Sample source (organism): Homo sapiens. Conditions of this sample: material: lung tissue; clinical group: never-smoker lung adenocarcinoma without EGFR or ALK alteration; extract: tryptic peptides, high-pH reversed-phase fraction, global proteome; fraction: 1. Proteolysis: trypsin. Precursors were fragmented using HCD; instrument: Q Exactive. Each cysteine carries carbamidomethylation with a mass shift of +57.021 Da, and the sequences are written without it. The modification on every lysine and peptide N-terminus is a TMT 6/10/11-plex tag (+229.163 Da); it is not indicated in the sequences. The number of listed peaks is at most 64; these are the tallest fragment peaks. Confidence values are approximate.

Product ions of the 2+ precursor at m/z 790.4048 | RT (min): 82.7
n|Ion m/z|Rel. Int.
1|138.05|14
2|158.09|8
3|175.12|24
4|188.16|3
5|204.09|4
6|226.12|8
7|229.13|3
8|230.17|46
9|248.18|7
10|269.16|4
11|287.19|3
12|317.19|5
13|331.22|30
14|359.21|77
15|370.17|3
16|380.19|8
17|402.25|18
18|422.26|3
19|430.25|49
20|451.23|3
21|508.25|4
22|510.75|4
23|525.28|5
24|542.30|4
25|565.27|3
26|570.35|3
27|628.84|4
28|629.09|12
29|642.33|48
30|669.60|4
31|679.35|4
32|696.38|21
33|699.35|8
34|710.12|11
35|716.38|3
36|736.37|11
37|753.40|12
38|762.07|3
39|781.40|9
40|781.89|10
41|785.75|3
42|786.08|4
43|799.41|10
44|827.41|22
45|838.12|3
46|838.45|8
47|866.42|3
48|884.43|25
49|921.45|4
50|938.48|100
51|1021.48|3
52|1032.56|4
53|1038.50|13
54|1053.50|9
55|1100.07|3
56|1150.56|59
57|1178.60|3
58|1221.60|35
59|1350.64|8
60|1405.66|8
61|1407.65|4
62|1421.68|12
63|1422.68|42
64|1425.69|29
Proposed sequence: EAPDGQGPGPQAAR
Posterior probability: 99%
PTMs: only the fixed ones; Molecular formula: C63[13C]4H107N20[15N]O23; Monoisotopic mass: 1578.7953 Da; Mass error: -0.2 ppm; Share of listed intensity explained: 76%; Protein: Protein phosphatase 1 regulatory subunit 12C (PPP1R12C, Q9BZL4); Location: 610-623; Observed mass: 1578.795 Da; Residues whose order the peaks leave open: P8-G9, P10-Q11
Fragment ions: y1-NH3 158.09 | y1 175.12 | internal PQ 226.12 | y2-NH3 229.13 | intact tag 230.17 | y3 317.19 | a1 331.22 | b1 359.21 | internal PGPQ 380.19 | a2 402.25 | b2 430.25 | internal PGPQA 451.23 | y5-NH3 525.28 | y5 542.30 | b4 642.33 | y7-NH3 679.35 | y7 696.38 | b5 699.35 | y8-NH3 736.37 | y8 753.40 | p-H2O++ 781.40 | p-NH3++ 781.89 | a6 799.41 | b6 827.41 | b7-H2O 866.42 | b7 884.43 | y10-NH3 921.45 | y10 938.48 | b9-NH3 1021.48 | b9 1038.50 | y11 1053.50 | y12 1150.56 | y13 1221.60